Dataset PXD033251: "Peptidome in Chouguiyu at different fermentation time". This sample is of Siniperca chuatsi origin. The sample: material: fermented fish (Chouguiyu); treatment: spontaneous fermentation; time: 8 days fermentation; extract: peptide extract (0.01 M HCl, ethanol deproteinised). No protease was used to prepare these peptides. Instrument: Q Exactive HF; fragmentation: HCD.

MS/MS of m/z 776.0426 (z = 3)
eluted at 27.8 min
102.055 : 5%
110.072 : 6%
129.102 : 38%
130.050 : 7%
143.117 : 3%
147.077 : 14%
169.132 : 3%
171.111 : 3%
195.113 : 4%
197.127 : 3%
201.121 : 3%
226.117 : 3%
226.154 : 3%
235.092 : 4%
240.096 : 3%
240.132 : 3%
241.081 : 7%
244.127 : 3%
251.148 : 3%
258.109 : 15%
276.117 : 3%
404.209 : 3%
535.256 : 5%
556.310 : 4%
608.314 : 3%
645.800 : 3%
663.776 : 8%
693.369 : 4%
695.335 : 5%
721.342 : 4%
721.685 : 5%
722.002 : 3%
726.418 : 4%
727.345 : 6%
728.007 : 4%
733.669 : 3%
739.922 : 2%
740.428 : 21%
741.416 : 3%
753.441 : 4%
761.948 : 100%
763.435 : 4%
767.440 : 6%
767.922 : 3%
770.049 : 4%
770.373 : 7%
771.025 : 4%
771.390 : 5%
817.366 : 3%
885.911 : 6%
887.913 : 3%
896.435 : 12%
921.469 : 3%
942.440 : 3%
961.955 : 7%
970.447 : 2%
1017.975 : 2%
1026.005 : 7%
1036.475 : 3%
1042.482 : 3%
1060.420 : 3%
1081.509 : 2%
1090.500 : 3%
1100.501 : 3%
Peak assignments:
102.055	E immonium
110.072	H immonium
130.050	y1-NH3
147.077	y1
226.117	b2-H2O
244.127	b2
258.109	y2-H2O
276.117	y2
404.209	y3
535.256	y4
556.310	b5
645.800	y11++
693.369	b6
770.049	parent-H2O+++
770.373	parent-NH3+++
817.366	y14++
885.911	y15++
887.913	b16-NH3++
896.435	b16++
921.469	b8
942.440	y16++
961.955	b17++
1026.005	b18++
1081.509	b19-H2O++
1090.500	b10-NH3
Candidate peptides:
1. KDAQLHLDDAVRGQEDMKEQ - almost certain
PTMs: none | Chemical formula: C95H156N30O36S | Calculated monoisotopic mass: 2325.1019 Da | Share of listed intensity explained: 32% | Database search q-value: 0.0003